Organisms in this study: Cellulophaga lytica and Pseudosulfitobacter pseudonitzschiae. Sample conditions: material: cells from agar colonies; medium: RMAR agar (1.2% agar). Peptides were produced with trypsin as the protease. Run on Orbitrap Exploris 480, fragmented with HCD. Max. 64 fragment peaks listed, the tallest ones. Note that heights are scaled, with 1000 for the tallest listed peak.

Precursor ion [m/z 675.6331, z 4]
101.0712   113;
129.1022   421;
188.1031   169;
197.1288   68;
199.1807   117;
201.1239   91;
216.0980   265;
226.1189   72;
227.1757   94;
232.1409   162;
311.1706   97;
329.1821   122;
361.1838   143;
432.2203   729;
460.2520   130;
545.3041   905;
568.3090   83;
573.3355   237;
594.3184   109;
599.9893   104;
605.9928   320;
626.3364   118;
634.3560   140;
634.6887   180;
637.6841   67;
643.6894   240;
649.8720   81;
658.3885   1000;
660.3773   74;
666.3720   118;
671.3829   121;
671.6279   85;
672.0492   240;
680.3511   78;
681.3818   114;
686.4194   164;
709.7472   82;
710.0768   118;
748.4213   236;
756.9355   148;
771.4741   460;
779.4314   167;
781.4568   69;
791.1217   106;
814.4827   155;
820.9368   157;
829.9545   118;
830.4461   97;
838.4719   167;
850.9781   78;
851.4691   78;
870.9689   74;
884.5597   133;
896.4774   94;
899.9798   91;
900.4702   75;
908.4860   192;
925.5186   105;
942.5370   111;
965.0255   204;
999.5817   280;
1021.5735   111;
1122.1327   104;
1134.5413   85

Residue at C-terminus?
R = arginine.

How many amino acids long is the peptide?
Length: 24 residues.

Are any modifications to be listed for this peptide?
No, nothing to report.

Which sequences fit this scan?
NTIKPQVDKYTINGKDIILLAEGR - secure, 99%

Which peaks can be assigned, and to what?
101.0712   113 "Q immonium";
129.1022   421 "n/a";
188.1031   169 "a2";
197.1288   68 "n/a";
199.1807   117 "int II-CO";
201.1239   91 "n/a";
216.0980   265 "b2";
226.1189   72 "int PQ";
227.1757   94 "int II";
232.1409   162 "y2";
311.1706   97 "b3-H2O";
329.1821   122 "b3";
361.1838   143 "y3";
432.2203   729 "y4";
460.2520   130 "n/a";
545.3041   905 "y5";
568.3090   83 "int PQVDK";
573.3355   237 "n/a";
594.3184   109 "b10++";
599.9893   104 "n/a";
605.9928   320 "b16+++";
626.3364   118 "n/a";
634.3560   140 "n/a";
634.6887   180 "n/a";
637.6841   67 "n/a";
643.6894   240 "b17+++";
649.8720   81 "y12++";
658.3885   1000 "y6";
660.3773   74 "n/a";
666.3720   118 "n/a";
671.3829   121 "parent-NH3++++";
671.6279   85 "parent-NH3++++ 13C";
672.0492   240 "n/a";
680.3511   78 "n/a";
681.3818   114 "b18+++";
686.4194   164 "n/a";
709.7472   82 "n/a";
710.0768   118 "n/a";
748.4213   236 "y20+++";
756.9355   148 "y14++";
771.4741   460 "y7";
779.4314   167 "n/a";
781.4568   69 "b7";
791.1217   106 "y21+++";
814.4827   155 "n/a";
820.9368   157 "n/a";
829.9545   118 "y15-NH3++";
830.4461   97 "n/a";
838.4719   167 "y15++";
850.9781   78 "b15++";
851.4691   78 "n/a";
870.9689   74 "n/a";
884.5597   133 "y8";
896.4774   94 "b8";
899.9798   91 "b16-NH3++";
900.4702   75 "n/a";
908.4860   192 "b16++";
925.5186   105 "n/a";
942.5370   111 "n/a";
965.0255   204 "b17++";
999.5817   280 "y9";
1021.5735   111 "b18++";
1122.1327   104 "y20++";
1134.5413   85 "n/a"
Another precursor seems to contribute: QNLKGSYDEVKPVVTVQQILNAQK (4+), giving y4 460.2520, y5 573.3355, y6 686.4194, y7 814.4827, y8 942.5370, b10 1134.5413